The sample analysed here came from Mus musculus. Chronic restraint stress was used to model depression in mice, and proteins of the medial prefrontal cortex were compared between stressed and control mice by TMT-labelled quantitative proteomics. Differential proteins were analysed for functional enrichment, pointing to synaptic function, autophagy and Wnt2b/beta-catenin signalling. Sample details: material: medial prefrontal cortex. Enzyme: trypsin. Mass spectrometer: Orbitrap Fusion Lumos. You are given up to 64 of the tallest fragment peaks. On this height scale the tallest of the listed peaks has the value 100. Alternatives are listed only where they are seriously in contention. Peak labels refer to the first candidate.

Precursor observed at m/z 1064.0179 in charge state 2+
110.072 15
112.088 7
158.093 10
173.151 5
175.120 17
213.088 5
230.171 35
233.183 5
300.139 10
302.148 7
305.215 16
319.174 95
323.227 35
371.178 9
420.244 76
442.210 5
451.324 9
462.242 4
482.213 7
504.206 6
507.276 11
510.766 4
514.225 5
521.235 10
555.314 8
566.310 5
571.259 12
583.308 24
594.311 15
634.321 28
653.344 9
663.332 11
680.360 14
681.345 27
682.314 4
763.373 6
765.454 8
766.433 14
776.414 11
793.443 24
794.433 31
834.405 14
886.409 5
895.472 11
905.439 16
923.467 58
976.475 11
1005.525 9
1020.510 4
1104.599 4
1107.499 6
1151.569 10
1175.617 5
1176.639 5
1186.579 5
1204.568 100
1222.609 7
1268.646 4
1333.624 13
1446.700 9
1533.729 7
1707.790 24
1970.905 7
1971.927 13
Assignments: 175.120 -> y(1), 319.174 -> y(3), 521.235 -> y(5), 634.321 -> y(6), 763.373 -> y(7), 834.405 -> y(8), 905.439 -> y(9), 976.475 -> y(10), 1107.499 -> y(11), 1204.568 -> y(12), 1333.624 -> y(13), 1446.700 -> y(14), 1533.729 -> y(15), 1707.790 -> y(17), 420.244 -> b(1), 507.276 -> b(2), 594.311 -> b(3), 681.345 -> b(4), 794.433 -> b(5), 923.467 -> b(6), 1020.510 -> b(7), 1151.569 -> b(8), 1222.609 -> b(9), 158.093 -> y(1)-NH3, 302.148 -> y(3)-NH3, 504.206 -> y(5)-NH3, 1186.579 -> y(12)-H2O, 663.332 -> b(4)-H2O, 776.414 -> b(5)-H2O, 566.310 -> a(3), 653.344 -> a(4), 766.433 -> a(5), 895.472 -> a(6), 300.139 -> int. PMA, 371.178 -> int. PMAA, 571.259 -> int. PMAAAE, 112.088 -> immonium R-NH3, 305.215 -> cleaved tag
Top candidate: (+304.21)-DSSSLEPMAAAELSDSGR
Estimated confidence: near certain
Mods: a TMTpro tag on the N-terminus | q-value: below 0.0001 | Protein: (E3-independent) E2 ubiquitin-conjugating enzyme UBE2O (Ube2o, Q6ZPJ3)